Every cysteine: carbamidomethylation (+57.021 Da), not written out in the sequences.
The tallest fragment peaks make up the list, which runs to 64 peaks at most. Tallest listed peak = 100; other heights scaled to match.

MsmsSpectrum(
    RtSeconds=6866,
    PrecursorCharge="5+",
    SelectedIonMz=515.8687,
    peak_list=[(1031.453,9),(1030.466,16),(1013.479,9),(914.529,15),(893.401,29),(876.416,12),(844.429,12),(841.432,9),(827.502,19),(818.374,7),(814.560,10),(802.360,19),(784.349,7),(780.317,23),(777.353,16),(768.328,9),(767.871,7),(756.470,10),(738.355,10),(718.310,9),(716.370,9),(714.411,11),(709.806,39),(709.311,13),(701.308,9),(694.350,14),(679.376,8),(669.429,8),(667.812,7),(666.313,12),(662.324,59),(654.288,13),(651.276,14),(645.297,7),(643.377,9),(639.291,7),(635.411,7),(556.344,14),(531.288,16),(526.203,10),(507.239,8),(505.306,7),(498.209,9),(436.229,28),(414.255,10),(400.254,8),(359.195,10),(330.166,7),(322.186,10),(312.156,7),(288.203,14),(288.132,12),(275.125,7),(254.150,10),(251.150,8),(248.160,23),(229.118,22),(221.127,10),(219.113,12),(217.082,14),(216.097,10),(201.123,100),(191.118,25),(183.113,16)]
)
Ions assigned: 248.160 (y2), 359.195 (y3-H2O), 414.255 (b8^2), 505.306 (b10-H2O^2), 556.344 (b5), 651.276 (y5), 654.288 (y10^2), 669.429 (b6), 709.311 (y11-H2O^2), 709.806 (y11-NH3^2), 718.310 (y11^2), 780.317 (y6), 818.374 (y13^2), 827.502 (b8), 893.401 (y7), 1030.466 (y8)
Likeliest peptide: KKDALLSALSIQNYHLECNETK
Confidence in the match: 0.99
Mods: only the fixed ones
Calculated mass: 2574.3112 Da
Explained intensity: 27%
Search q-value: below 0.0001
Protein's organism: Mus musculus
Precursor neutral mass: 2574.307 Da
Stretches of unproven order: K1-L5, S7-A8, S10-I11, N13-Y14, C18-E20, T21-K22
Likely also present: GTFASLSELHCDKLHVDPENFR (5+), giving 322.186 (y2), 436.229 (y3), 662.324 (y5), 777.353 (y6), 876.416 (y7), 1013.479 (y8)

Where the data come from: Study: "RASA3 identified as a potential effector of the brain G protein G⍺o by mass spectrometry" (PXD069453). Sample: Mus musculus. Sample conditions: material: whole brain lysate immunoprecipitate; treatment: anti-Gαo IP, GTPγS; dose: 100 µM nucleotide; extract: gel plug in-gel tryptic digest. Cleavage enzyme: trypsin. Fragmentation by HCD; spectra measured on Q Exactive Plus.